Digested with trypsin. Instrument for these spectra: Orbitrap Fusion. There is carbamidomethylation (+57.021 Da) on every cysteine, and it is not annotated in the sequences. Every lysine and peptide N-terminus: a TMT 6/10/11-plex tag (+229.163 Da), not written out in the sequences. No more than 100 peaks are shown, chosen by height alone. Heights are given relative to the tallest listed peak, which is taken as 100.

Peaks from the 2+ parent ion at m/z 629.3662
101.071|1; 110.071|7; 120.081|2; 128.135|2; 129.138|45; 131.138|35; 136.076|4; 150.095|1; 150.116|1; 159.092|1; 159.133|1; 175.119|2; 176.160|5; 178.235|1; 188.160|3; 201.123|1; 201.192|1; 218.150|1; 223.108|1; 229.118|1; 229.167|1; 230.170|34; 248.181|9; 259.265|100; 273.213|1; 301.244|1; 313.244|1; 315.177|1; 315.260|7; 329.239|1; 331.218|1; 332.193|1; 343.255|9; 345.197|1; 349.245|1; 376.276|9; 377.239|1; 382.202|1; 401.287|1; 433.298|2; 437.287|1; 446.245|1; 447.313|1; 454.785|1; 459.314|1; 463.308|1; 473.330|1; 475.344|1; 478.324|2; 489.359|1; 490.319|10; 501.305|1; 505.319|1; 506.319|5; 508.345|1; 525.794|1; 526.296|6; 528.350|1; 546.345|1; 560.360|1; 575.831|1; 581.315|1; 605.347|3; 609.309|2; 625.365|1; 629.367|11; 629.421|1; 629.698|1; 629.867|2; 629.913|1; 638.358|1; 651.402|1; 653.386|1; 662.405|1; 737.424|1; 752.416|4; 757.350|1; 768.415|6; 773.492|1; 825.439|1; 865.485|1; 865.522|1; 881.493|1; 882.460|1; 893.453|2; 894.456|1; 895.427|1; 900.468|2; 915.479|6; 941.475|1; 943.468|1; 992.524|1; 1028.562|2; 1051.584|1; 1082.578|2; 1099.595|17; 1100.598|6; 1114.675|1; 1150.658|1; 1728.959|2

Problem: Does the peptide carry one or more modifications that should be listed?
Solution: Yes. Modification list: deamidation on N4.

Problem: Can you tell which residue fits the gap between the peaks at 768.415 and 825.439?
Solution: The separation is 57.024, consistent with glycine (G) at residue mass 57.021.

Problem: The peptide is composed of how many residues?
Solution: It has 7 residues.

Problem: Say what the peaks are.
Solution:
- imm. F, 120.081
- reporter ion, 128.135
- reporter ion, 129.138
- reporter ion, 131.138
- imm. Y, 136.076
- tag ion, 230.170
- a(1), 315.260
- b(1), 343.255
- y(1), 376.276
- y(2), 433.298
- a(2), 478.324
- y(3), 490.319
- b(2), 506.319
- y(4), 605.347
- p++, 629.367
- p++ M+1, 629.867
- b(3), 653.386
- y(5), 752.416
- b(4), 768.415
- b(5), 825.439
- b(6), 882.460
- y(6), 915.479

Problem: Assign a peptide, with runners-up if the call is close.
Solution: LYFN[+0.9840]GGK (0.99)

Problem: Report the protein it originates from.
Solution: ATP-dependent RNA helicase DbpA (dbpA, P42305), residues 406 to 412.

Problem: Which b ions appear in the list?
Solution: b1, b2, b3, b4, b5 and b6.

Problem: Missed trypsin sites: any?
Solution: No.

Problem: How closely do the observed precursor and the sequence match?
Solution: Calculated m/z 629.3658 implies an error of +0.6 ppm.